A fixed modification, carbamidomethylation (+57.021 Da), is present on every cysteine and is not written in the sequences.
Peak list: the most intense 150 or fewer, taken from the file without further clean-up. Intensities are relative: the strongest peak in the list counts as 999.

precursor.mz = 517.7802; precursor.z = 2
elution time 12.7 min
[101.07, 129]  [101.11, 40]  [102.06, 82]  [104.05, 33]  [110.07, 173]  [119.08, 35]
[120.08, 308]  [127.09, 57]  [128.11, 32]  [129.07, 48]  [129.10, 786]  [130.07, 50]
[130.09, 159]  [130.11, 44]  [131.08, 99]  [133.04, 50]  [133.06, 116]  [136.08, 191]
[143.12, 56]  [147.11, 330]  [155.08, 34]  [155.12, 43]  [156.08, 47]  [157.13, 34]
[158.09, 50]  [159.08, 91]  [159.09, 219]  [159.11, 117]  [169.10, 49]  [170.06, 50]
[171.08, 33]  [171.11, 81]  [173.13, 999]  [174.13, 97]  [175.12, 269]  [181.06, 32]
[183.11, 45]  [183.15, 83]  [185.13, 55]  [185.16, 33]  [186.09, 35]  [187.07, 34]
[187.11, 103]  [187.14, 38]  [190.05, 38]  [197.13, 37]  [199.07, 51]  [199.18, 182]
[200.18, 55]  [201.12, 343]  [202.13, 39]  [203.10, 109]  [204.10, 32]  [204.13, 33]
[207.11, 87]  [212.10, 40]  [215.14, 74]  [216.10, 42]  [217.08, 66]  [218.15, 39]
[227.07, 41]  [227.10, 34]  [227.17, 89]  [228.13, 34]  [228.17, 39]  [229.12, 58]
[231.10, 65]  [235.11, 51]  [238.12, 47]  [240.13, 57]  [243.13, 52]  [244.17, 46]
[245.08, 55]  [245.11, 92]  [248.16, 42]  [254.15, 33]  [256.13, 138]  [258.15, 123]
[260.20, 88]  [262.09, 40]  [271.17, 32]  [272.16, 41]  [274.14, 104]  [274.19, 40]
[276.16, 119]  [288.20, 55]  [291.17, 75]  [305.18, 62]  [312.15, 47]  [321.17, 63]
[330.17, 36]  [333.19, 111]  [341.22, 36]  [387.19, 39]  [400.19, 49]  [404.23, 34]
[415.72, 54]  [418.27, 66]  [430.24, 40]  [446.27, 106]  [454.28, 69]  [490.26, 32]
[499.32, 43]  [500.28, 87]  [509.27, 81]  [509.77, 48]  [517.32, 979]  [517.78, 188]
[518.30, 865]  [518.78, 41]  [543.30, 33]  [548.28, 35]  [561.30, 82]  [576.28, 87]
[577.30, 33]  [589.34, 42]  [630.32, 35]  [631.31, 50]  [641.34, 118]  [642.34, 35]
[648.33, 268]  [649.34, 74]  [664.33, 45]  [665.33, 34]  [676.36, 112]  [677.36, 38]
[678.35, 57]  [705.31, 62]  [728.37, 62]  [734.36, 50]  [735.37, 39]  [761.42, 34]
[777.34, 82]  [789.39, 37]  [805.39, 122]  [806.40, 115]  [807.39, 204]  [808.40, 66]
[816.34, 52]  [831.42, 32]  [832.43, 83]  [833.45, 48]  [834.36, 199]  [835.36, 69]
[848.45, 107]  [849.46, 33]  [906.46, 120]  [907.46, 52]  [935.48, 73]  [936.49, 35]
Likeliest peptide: KVEMELGTK
Estimated confidence: probable
Modifications: none; Elemental formula: C44H79N11O15S; Theoretical neutral mass: 1033.5478 Da; Precursor mass error: -1.9 ppm; Intensity explained: 20%; Bonds covered: 7 of 8; Stretches of unproven order: M4-E5
Fragment annotation: 101.11 a1 | 102.06 E immonium | 104.05 M immonium | 129.10 y1-H2O | 130.09 y1-NH3 | 130.11 y1-H2O isotope | 147.11 y1 | 201.12 y4-NH3++ | 228.17 b2 | 248.16 y2 | 305.18 y3 | 418.27 y4 | 509.27 precursor-NH3++ | 509.77 precursor-NH3++ isotope | 517.78 precursor++ | 678.35 y6 | 789.39 y7-H2O | 807.39 y7 | 808.40 y7 isotope | 906.46 y8 | 907.46 y8 isotope

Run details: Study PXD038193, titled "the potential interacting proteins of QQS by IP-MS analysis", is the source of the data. The sample analysed here came from Arabidopsis thaliana. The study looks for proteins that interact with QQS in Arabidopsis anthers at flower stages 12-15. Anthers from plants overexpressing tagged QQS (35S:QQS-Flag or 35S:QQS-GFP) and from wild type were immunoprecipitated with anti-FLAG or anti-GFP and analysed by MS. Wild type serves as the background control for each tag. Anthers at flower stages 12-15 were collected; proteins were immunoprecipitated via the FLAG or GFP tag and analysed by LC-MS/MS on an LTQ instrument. Experimental condition: material: anthers; time: flower stage 12-15; genotype: wild type; extract: anti-FLAG immunoprecipitation. Protease: trypsin. Instrument and fragmentation method: LTQ, HCD.